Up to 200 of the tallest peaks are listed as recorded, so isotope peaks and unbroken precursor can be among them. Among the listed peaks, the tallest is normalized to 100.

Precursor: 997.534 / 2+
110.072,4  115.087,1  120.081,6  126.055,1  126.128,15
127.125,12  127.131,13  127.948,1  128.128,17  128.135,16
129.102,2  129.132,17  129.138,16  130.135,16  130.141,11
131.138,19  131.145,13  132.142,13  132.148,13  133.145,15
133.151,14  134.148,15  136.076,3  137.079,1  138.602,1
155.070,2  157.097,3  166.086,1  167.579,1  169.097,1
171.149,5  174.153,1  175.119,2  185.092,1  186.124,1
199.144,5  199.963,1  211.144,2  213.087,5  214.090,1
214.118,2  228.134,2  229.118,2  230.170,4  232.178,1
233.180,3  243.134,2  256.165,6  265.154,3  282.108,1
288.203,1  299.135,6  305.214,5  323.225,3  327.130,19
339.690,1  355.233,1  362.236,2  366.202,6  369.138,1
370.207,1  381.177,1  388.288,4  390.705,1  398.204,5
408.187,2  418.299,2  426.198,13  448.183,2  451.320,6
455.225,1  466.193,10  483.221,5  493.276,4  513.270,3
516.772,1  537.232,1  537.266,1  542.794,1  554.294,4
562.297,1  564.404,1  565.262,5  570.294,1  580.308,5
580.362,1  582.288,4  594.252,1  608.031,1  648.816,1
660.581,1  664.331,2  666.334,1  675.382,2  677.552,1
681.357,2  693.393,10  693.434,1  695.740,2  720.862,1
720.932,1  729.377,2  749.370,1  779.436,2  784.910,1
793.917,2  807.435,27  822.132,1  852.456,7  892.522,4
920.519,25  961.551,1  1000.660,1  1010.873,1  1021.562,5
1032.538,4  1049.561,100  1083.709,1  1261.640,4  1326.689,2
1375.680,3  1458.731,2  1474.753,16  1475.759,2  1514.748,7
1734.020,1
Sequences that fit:
1. [TMTpro]-GMSLNLEPDNVGVVVF: near certain, 99%
Modified residues: a TMTpro tag on the N-terminus
Matched intensity: 79%
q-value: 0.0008
Organism: Python bivittatus
Observed mass: 1993.053 Da
Peptide ends: one end was not made by the enzyme
Order taken from the database: P8-D9, G12-V14
Explained peaks: b7 1049.561; b5 807.435; b6 920.519; internal PDN 327.130; reporter ion 131.138; reporter ion 128.128; reporter ion 129.132; reporter ion 130.135; reporter ion 129.138; b11 1474.753; reporter ion 128.135; reporter ion 134.148; reporter ion 133.145; reporter ion 126.128; reporter ion 133.151; reporter ion 132.148; reporter ion 131.145; internal PDNV 426.198; reporter ion 132.142; reporter ion 127.131; reporter ion 127.125; reporter ion 130.141; b4 693.393; b12-NH3 1514.748; internal VGV 256.165; Imm-F 120.081; a7 1021.562; internal PD 213.087; internal VV 199.144; b3 580.308; intact tag 305.214; internal PDNVG 483.221; internal VV-CO 171.149; internal PDNVGV 582.288; b7-NH3 1032.538; a6 892.522; b9 1261.640; b2 493.276; b10 1375.680; y2 265.154; internal VG 157.097; b4-H2O 675.382; b1 362.236; internal NV 214.118; internal LE 243.134; internal LN 228.134; b11 13C 1475.759; internal VG-CO 129.102; a5 779.436; internal NVGV 370.207; internal NV-CO 186.124; b3-H2O 562.297; internal VGVV 355.233; internal PD-CO 185.092; y1 166.086; internal PD 13C 214.090

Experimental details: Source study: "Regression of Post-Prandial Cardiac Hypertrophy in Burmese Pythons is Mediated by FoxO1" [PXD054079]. Organism: Python bivittatus. Sample details: material: heart ventricle tissue; mixed: pooled feeding timepoints (TMT multiplex). Peptides were generated by digestion with trypsin. The instrument used was Q Exactive HF-X. Multiply charged fragments may be listed at their singly charged m/z, since the data were charge-deconvoluted.